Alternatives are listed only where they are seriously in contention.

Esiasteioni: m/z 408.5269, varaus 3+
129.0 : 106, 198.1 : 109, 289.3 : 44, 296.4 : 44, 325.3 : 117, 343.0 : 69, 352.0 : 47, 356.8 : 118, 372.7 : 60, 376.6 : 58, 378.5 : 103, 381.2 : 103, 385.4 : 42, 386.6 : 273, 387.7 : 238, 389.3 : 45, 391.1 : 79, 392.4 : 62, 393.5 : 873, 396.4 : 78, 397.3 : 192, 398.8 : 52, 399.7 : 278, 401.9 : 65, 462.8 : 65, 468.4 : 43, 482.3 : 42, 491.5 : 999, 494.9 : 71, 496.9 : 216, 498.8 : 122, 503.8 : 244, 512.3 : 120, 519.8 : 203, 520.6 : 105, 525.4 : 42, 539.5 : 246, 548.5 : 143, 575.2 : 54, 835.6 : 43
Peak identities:
y9 2+	491.5
b10 2+	539.5
b9 2+	503.8
y4	512.3
b7 2+	356.8
y5 2+	325.3
y1-H2O	129.0
y3	381.2
y8 2+	462.8
b6	575.2
y9-H2O 2+	482.3
Peptide matches:
  (cam)-GKGGSMHMYAK 30%
  GKGGSM(cam)HMYAK 25%
  GK(cam)GGSMHMYAK 10%
The doubt is over which residue is modified.

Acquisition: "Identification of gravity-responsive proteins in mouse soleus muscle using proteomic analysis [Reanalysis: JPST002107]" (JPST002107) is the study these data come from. The origin of the sample is Mus musculus. Sample details: strain: C57BL/6J; material: soleus muscle; treatment: hypergravity. Digestion protease: trypsin. Analysis was carried out on LTQ Orbitrap Elite. MS2 resolution: low (0.5 m/z tolerance).